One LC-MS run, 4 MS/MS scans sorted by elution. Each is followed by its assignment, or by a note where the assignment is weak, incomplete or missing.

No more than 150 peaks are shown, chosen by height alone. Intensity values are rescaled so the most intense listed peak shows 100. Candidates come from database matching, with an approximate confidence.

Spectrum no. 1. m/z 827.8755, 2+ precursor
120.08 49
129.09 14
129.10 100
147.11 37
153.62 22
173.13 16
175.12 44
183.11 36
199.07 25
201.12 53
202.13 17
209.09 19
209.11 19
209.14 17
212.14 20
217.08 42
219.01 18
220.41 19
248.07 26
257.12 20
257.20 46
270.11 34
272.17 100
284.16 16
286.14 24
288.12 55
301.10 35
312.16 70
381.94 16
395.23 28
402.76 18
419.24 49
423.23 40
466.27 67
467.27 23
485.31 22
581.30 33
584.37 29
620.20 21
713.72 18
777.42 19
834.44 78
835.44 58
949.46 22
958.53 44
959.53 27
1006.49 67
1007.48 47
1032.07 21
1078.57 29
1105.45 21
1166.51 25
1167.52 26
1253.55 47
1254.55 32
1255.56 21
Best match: LSEASC[Carbamidomethyl]GDGPVDATFK as its M+1 isotope (confidence 99%)
Monoisotopic mass: 1652.7352 Da
Matched intensity: 53%
Bond coverage: 11 of 15
Peak labels:
y1+: 147.11
y3+: 395.23
y4+: 466.27
y5+: 581.30
y7+: 777.42
y8+: 834.44
y9+: 949.46
y10+: 1006.49
y11+: 1166.51
y12+: 1253.55
b2+: 201.12
y1-H2O+: 129.10
b2-H2O+: 183.11
b3-H2O+: 312.16
a2+: 173.13
int(DGP): 270.11
int(VDA): 286.14
int(SEA): 288.12
imm. F: 120.08
b2+ iso1: 202.13
y4+ iso1: 467.27
y8+ iso1: 835.44
y11+ iso1: 1167.52
y12+ iso1: 1254.55
y12+ iso2: 1255.56

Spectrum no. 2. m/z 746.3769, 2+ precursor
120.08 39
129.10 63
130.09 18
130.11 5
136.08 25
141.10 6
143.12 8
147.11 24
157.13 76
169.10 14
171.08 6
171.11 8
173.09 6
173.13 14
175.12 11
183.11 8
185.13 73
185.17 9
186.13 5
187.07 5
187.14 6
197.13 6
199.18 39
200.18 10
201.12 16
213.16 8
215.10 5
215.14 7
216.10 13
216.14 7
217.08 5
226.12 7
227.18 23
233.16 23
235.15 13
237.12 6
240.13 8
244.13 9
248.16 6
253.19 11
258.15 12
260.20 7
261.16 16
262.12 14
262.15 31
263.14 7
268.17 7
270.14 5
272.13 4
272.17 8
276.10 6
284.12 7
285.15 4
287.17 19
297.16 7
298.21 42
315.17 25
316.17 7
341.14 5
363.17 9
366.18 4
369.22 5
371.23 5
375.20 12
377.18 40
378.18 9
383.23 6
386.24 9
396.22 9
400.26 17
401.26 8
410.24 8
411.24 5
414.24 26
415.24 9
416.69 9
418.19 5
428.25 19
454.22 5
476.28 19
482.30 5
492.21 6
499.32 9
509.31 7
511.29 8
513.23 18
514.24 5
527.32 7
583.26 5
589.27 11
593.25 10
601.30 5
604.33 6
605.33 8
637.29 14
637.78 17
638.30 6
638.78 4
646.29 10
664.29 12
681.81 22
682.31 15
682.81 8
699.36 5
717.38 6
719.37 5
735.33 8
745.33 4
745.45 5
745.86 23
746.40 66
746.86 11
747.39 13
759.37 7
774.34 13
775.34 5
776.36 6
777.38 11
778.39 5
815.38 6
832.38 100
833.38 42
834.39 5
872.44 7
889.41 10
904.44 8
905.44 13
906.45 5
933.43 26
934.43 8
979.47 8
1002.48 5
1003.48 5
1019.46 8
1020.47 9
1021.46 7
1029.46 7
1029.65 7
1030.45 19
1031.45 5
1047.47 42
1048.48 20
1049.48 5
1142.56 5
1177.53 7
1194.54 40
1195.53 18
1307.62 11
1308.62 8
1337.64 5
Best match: no reliable match

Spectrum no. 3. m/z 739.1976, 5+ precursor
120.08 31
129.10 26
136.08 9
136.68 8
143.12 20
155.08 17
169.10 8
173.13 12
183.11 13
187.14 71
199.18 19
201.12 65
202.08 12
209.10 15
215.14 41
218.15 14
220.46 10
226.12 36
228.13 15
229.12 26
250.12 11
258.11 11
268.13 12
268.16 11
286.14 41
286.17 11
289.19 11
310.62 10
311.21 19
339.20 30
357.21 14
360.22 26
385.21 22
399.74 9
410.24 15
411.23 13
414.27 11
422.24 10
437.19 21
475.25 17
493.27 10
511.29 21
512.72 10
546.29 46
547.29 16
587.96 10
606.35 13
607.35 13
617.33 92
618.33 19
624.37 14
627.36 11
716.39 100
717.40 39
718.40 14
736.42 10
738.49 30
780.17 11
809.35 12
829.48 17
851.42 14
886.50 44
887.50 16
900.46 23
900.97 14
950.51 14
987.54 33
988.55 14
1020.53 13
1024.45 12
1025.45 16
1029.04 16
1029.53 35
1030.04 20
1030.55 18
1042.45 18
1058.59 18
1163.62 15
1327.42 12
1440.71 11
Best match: TIAPGAIPSTVGAVVSNVGTVFNVFEALKDEPVTYK as its M+1 isotope (confidence 80%) / TIAPGAIPSTVGAVVSN[Deamidated]VGTVFNVFEALKDEPVTYK (confidence 10%)
The extra dalton could be deamidation or an isotope peak.
Peak labels, taking the likeliest candidate:
y3+: 411.23
y5+: 607.35
y7+: 851.42
y10+: 1163.62
y15++: 900.46
y18++: 1029.04
b2+: 215.14
b3+: 286.17
b6+: 511.29
b7+: 624.37
y1-H2O+: 129.10
y18-NH3++: 1020.53
b3-H2O+: 268.16
b5-H2O+: 422.24
b6-H2O+: 493.27
b7-H2O+: 606.35
a2+: 187.14
int(APG): 226.12
int(VGA): 228.13
int(PST-H2O): 268.13
int(PST): 286.14
int(IAPG): 339.20
int(LKD): 357.21
int(PSTV): 385.21
imm. F: 120.08
imm. Y: 136.08
y18++ iso1: 1029.53
y18++ iso2: 1030.04
y18++ iso3: 1030.55

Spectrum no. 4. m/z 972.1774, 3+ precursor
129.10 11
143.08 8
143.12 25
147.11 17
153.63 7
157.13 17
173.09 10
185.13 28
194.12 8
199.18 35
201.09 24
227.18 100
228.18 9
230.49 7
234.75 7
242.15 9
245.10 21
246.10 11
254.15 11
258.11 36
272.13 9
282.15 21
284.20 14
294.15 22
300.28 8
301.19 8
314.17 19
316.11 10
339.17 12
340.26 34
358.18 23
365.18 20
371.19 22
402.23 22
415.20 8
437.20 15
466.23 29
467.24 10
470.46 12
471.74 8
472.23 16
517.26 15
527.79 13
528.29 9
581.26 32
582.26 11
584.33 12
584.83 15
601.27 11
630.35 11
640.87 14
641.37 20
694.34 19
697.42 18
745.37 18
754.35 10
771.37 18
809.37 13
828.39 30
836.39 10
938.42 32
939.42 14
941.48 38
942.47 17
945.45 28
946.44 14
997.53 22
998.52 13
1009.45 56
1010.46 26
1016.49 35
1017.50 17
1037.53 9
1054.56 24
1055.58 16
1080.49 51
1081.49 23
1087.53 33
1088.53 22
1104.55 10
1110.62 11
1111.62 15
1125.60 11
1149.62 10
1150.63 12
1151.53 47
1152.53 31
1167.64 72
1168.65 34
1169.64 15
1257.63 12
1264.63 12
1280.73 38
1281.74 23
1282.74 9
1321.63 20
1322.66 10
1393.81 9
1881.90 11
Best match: unknown

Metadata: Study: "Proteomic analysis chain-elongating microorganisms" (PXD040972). Cell pellets lysed by bead beating in TEAB/NaDOC/B-PER, TCA precipitation, reduction, alkylation, trypsin digestion, HLB SPE; nanoLC C18 (EASY-nLC 1200) with Q Exactive Plus Orbitrap, DDA top 10, label-free quantification. Recorded for this sample: organism: Clostridium kluyveri-dominated enrichment culture; material: cell pellet; medium: mineral medium. Protease for the digest: trypsin. Fragmentation | HCD.